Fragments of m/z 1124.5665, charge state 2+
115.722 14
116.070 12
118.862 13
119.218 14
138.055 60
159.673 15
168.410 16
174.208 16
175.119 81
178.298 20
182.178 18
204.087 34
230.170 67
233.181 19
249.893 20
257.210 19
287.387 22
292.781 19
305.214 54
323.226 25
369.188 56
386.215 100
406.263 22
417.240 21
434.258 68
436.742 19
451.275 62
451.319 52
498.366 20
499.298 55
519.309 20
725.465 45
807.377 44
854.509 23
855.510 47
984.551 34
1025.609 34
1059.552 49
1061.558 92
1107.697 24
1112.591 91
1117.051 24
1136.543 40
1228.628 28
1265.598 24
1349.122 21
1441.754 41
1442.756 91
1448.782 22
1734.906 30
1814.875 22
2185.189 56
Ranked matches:
  (+304.21)-ESGNDTIDEEELILPNR, probability 0.99
Formula: C88[13C]7H155N23[15N]2O37
Theoretical neutral mass: 2247.1191 Da
Bond coverage: 8 of 16
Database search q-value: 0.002
Taxon: Mus musculus
Observed mass: 2247.118 Da
Residues whose order the peaks leave open: S2-D5, T6-D8, P15-N16
Fragment annotation: 175.119 = y_1, 305.214 = whole tag, 369.188 = y_3-NH3, 386.215 = y_3, 406.263 = a_1, 434.258 = b_1, 499.298 = y_4, 725.465 = y_6, 807.377 = b_5, 854.509 = y_7, 1112.591 = y_9, 1136.543 = b_8, 1441.754 = y_12, 1814.875 = y_16

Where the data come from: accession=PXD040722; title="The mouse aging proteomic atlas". The sample originates from Mus musculus. The sample: strain: C57BL/6J; genotype: wild type; mixed in run: ages 6, 15, 24 and 30 months. Cleaved with trypsin. Recorded on Orbitrap Fusion Lumos.